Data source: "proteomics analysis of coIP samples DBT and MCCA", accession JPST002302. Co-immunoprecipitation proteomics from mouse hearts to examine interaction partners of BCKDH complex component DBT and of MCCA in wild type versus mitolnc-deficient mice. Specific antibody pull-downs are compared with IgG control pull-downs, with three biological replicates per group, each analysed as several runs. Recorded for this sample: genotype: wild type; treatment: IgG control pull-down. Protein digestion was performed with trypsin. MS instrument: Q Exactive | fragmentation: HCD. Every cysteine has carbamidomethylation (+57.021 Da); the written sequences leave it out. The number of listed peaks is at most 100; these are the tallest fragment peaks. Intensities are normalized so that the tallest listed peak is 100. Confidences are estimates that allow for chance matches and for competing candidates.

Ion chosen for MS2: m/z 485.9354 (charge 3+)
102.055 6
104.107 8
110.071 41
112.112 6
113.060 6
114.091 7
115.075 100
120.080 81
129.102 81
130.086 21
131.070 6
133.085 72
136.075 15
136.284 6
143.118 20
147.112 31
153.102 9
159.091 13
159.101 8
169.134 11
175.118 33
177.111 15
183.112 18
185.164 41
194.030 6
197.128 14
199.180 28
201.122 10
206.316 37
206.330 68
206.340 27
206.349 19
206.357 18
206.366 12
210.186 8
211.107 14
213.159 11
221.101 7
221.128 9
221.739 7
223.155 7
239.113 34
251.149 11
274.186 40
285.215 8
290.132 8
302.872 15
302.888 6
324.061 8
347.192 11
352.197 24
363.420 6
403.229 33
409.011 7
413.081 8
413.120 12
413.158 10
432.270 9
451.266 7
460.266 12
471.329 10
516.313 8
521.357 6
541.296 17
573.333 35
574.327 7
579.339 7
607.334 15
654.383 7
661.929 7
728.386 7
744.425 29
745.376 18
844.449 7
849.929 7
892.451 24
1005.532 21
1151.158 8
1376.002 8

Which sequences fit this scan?
1. LVTHLFGDGLEVR: 99%

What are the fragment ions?
E immonium = 102.055, H immonium = 110.071, F immonium = 120.080, y1 = 175.118, a2 = 185.164, b2 = 213.159, y2 = 274.186, int THL = 352.197, y3 = 403.229, b4 = 451.266, y4 = 516.313, y5 = 573.333, y7 = 745.376, y8 = 892.451, y9 = 1005.532

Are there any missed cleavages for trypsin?
None.

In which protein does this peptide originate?
Phenylalanine--tRNA ligase, mitochondrial (Fars2, Q99M01), residues 250 to 262.